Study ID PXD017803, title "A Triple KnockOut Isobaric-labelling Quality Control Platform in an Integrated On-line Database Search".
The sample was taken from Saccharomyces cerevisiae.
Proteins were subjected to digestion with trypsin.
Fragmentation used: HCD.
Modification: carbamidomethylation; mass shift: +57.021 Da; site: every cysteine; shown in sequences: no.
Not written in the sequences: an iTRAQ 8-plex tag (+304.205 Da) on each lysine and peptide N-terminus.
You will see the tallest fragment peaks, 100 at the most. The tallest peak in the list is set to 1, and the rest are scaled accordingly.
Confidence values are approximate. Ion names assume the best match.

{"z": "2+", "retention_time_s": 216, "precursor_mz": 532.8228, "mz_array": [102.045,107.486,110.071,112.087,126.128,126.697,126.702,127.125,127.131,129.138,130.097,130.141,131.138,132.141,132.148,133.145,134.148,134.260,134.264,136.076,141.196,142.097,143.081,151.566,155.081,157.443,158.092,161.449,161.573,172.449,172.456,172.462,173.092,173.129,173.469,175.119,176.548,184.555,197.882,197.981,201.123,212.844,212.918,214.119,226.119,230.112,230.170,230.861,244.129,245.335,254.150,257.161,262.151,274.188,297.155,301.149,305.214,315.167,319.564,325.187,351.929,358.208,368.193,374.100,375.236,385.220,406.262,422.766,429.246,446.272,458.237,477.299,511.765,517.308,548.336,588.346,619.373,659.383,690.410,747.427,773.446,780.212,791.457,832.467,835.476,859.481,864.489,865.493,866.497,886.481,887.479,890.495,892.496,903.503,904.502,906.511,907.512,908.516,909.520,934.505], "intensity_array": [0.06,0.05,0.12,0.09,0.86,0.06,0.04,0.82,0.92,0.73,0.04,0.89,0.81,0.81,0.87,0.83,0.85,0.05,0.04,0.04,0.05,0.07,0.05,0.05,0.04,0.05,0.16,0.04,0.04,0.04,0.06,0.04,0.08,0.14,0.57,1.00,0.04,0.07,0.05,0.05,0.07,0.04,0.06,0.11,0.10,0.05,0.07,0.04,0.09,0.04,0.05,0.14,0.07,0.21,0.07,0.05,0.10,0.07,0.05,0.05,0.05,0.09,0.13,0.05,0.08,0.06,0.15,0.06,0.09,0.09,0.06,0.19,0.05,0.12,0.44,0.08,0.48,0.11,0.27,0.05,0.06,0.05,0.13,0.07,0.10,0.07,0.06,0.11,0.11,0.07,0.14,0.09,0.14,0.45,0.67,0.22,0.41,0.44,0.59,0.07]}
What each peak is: 175.119 = y1 +R | 274.188 = y2 +V | 375.236 = y3 +T | 446.272 = y4 +A | 517.308 = y5 +A | 588.346 = y6 +A | 659.383 = y7 +A | 406.262 = b1 +T | 477.299 = b2 +A | 548.336 = b3 +A | 619.373 = b4 +A | 690.410 = b5 +A | 791.457 = b6 +T | 158.092 = y1-NH3 | 257.161 = y2-NH3 | 358.208 = y3-NH3 | 429.246 = y4-NH3 | 773.446 = b6-H2O | 112.087 = imm. R-NH3 | 305.214 = cleaved tag
Candidate peptides:
- TAAAATVR (almost certain, 99%)
PTMs: only the fixed ones | Error: +1.7 ppm | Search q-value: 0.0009 | Source protein: Large ribosomal subunit protein eL43A (RPL43A, P0CX25) | Precursor neutral mass: 1063.631 Da | Specificity: one end was not made by the enzyme | Order not shown by the fragments: none